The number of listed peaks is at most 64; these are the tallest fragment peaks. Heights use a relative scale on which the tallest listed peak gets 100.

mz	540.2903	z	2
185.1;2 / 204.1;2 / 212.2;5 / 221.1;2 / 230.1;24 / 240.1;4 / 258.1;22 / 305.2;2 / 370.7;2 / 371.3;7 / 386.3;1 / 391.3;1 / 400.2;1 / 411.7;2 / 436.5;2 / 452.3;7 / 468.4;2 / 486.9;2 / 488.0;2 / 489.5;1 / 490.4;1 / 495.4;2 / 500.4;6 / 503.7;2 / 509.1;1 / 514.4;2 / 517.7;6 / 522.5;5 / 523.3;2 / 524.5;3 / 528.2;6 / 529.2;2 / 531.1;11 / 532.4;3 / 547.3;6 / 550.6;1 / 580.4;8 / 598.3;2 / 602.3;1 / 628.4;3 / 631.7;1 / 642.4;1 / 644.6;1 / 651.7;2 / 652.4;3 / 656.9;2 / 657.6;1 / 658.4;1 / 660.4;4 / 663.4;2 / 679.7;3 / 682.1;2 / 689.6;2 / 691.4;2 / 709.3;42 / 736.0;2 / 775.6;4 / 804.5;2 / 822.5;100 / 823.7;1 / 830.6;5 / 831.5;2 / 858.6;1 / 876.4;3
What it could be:
1. (+57.02)-SLIEQFTGK (confidence 0.75)
Observed mass: 1078.566 Da
Fragment annotation: [(204.1, "y2"), (230.1, "a2"), (240.1, "b2-H2O"), (258.1, "b2"), (305.2, "y3"), (371.3, "b3"), (452.3, "y4"), (500.4, "b4"), (531.1, "precursor-H2O(2+)"), (580.4, "y5"), (628.4, "b5"), (709.3, "y6"), (775.6, "b6"), (822.5, "y7"), (876.4, "b7")]

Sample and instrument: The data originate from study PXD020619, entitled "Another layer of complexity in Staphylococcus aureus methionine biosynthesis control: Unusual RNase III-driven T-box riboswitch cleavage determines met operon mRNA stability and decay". The biological material was derived from Staphylococcus aureus subsp. aureus str. Newman. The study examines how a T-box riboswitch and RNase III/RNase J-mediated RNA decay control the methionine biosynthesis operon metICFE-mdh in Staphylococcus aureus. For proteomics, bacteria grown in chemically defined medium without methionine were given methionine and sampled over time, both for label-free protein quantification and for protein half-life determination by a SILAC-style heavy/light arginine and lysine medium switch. Proteins were proteolysed with trypsin. Note that fragmentation was by CID. Fragment tolerance: 0.5 m/z.